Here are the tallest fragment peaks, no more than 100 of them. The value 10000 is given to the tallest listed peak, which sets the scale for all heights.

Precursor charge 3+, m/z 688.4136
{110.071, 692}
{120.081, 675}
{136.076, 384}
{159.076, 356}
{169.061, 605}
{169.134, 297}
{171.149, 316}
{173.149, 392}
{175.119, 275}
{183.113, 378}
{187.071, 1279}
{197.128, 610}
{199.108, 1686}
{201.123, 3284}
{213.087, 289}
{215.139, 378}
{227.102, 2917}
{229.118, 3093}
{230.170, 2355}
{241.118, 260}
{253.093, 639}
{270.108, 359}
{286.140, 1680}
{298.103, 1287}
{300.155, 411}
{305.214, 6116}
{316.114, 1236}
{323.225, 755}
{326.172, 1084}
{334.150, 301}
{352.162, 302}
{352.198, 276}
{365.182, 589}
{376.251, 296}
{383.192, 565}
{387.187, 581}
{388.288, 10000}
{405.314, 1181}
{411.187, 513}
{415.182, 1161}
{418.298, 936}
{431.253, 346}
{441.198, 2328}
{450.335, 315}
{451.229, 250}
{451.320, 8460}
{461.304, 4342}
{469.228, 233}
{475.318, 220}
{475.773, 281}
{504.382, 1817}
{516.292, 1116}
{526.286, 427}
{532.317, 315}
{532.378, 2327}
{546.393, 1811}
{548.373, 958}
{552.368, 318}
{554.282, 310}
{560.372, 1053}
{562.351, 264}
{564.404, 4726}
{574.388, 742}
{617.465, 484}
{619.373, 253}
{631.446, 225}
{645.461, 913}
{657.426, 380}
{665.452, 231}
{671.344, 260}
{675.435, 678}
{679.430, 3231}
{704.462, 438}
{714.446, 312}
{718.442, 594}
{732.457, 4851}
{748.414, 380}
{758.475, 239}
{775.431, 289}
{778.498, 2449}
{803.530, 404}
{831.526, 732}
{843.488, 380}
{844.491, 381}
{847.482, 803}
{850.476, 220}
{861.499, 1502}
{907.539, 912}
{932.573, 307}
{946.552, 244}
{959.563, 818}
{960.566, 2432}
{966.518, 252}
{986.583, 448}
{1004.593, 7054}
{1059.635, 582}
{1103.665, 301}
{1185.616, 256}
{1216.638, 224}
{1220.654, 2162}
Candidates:
1. VEGEIK(tmtpro)VPEVDIK(tmtpro) (confident)
Modifications: a TMTpro tag on K6 and a TMTpro tag on K13
Share of listed intensity explained: 52%
Cleavages seen: 10 of 12
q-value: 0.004
From protein: AHNAK nucleoprotein (Ahnak, E9Q616)
Organism: Mus musculus
Residues the ladder does not order: V1-E2, I5-K6
Fragment assignments: 451.320 y1; 564.404 y2; 679.430 y3; 778.498 y4; 907.539 y5; 1004.593 y6; 1103.665 y7; 229.118 b2; 286.140 b3; 415.182 b4; 960.566 b6; 1059.635 b7; 546.393 y2-18; 986.583 y6-18; 201.123 a2; 387.187 a4; 932.573 a6; 298.103 int. EGE-18; 300.155 int. GEI; 316.114 int. EGE; 326.172 int. VPE; 441.198 int. PEVD; 554.282 int. PEVDI; 645.461 int. IK(tmtpro)V; 657.426 int. EIK(tmtpro)-18; 675.435 int. EIK(tmtpro); 732.457 int. GEIK(tmtpro); 758.475 int. K(tmtpro)VPE; 305.214 tag ion

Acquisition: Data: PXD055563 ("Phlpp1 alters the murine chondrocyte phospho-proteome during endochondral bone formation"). The sample derives from Mus musculus. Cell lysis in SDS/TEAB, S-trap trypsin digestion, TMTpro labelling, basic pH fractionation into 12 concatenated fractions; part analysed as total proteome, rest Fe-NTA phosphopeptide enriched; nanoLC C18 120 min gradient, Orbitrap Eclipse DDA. Recorded for this sample: material: chondrocytes; extract: total protein (unenriched); fraction: 08. Proteins were subjected to digestion with trypsin.